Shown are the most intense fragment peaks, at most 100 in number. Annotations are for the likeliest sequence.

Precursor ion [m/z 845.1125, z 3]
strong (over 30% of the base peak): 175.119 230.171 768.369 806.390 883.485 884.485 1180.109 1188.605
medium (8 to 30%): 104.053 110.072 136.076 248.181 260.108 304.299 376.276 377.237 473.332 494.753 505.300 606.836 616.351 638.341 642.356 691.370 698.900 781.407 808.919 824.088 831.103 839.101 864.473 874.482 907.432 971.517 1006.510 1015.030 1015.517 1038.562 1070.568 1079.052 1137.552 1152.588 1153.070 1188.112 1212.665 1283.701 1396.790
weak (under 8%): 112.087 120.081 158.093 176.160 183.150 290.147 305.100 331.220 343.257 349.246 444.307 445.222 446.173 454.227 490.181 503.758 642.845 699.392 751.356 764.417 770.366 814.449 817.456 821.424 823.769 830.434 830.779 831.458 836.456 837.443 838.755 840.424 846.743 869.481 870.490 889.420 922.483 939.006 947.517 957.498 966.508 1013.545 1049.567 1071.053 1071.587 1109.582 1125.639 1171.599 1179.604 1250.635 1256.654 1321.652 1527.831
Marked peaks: immonium M 104.053, immonium R-NH3 112.087, immonium F 120.081, immonium Y 136.076, y1-NH3 158.093, y1 175.119, intact tag 230.171, y2 290.147, a1 349.246, b1 377.237, b2 505.300, y8++ 606.836, y9++ 642.356, b4 691.370, y10++ 698.900, y6-NH3 751.356, y11++ 764.417, y6 768.369, b5 806.390, p-H2O+++ 839.101, y13++ 864.473, b12-H2O++ 874.482, b12++ 883.485, b6-H2O 889.420, b6 907.432, b7 1006.510, b14++ 1013.545, y16++ 1015.030, y17++ 1079.052, y7 1125.639, b8 1137.552, b17-NH3++ 1171.599, b17++ 1180.109, y8 1212.665, b9 1250.635, y9 1283.701, b10 1321.652, y10 1396.790, y11 1527.831
First choice: [TMT6plex]-FQGEDTVMIASK[TMT6plex]PYAFDR (confident)
Calculated monoisotopic mass: 2532.3088 Da
Precursor mass error: +2.7 ppm
Intensity explained: 53%
Bond coverage: 14 of 17
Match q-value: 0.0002
Protein: Kinesin-1 heavy chain (Kif5b, Q2PQA9)
Taxon: Rattus norvegicus

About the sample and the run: Sampled organism(s): Rattus norvegicus. The digesting enzyme was trypsin. Instrument: Q Exactive HF (fragmentation by HCD).